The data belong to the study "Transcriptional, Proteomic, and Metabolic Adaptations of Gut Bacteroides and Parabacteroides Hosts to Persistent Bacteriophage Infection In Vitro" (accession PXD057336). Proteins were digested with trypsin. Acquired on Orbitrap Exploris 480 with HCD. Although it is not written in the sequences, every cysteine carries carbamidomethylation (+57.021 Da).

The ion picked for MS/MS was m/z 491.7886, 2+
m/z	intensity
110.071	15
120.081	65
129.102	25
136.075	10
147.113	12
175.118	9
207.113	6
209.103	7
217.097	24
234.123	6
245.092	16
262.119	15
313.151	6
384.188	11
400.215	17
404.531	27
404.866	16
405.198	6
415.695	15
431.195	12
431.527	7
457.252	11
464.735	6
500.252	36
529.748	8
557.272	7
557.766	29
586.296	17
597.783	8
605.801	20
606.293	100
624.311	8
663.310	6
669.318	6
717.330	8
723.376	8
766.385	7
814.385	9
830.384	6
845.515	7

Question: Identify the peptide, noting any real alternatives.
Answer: HANTTVVIK
Confidence: near certain
Also possible: none in contention

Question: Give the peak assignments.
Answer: 147.113 -> y1 +K | 845.515 -> y8 | 209.103 -> b2 +HA | 624.311 -> b6 | 723.376 -> b7 +V | 129.102 -> y1-H2O | 606.293 -> b6-H2O | 110.071 -> imm(H)

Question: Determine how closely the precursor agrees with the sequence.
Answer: By calculation the m/z is 491.7876, which means an error of +1.9 ppm.

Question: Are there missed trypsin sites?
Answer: No, none.

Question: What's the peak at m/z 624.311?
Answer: The ion observed at m/z 624.311 is b6. It represents the first 6 residues (HANTTV), charge 1+.

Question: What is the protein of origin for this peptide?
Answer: OmpA family protein (DW712_22640, A0A414KZZ4, Bacteroides intestinalis), residues 301 to 309; it is shared, with other genes numbering 3.